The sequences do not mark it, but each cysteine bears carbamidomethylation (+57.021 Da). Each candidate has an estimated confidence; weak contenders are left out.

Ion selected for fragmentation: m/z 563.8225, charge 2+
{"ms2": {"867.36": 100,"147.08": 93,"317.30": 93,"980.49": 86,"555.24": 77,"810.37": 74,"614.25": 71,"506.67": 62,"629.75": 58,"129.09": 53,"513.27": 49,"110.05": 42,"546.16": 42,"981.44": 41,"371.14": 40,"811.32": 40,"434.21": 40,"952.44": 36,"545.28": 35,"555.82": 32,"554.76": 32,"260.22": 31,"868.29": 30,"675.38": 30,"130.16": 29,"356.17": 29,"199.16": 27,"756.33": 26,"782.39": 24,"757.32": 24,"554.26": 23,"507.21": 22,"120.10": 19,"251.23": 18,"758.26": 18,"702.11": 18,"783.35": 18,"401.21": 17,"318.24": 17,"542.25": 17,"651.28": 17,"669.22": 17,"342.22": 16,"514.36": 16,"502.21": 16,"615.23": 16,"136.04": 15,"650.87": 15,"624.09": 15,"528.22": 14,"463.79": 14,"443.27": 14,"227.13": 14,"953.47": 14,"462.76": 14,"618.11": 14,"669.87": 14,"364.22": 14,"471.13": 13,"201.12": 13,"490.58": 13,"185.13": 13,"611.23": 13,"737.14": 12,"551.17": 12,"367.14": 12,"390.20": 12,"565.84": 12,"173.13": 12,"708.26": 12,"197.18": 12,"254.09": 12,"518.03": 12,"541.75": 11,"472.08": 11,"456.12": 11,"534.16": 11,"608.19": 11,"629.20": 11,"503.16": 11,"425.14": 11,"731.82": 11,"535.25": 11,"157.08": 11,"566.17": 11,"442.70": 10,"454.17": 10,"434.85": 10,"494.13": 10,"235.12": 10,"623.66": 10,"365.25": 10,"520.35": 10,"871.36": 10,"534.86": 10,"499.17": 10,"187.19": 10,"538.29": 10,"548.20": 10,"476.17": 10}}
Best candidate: RVDGWPVGLK [99%]
Modified residues: none
Chemical formula: C52H83N15O13
Theoretical neutral mass: 1125.6295 Da
Backbone bonds with an ion: 6 of 9
Residues whose order the peaks leave open: R1-V2, G4-W5, P6-V7
Explained peaks: {"a(1)": 129.09, "y(1)": 147.08, "y(2)": 260.22, "y(3)": 317.30, "b(3)": 371.14, "b(8)++": 434.21, "y(5)": 513.27, "y(5) isotope": 514.36, "parent-H2O++": 554.76, "b(5)": 614.25, "b(5) isotope": 615.23, "y(7)": 756.33, "b(7)": 810.37, "b(7) isotope": 811.32, "b(8)": 867.36, "b(8) isotope": 868.29, "y(8)": 871.36, "b(9)": 980.49, "b(9) isotope": 981.44}

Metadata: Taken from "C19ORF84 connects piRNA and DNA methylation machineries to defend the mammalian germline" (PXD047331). The biological source of the sample is Mus musculus. Protein digestion was performed with trypsin. Data were collected with HCD fragmentation on Orbitrap Fusion Lumos. Fragment tolerance: 0.5 m/z.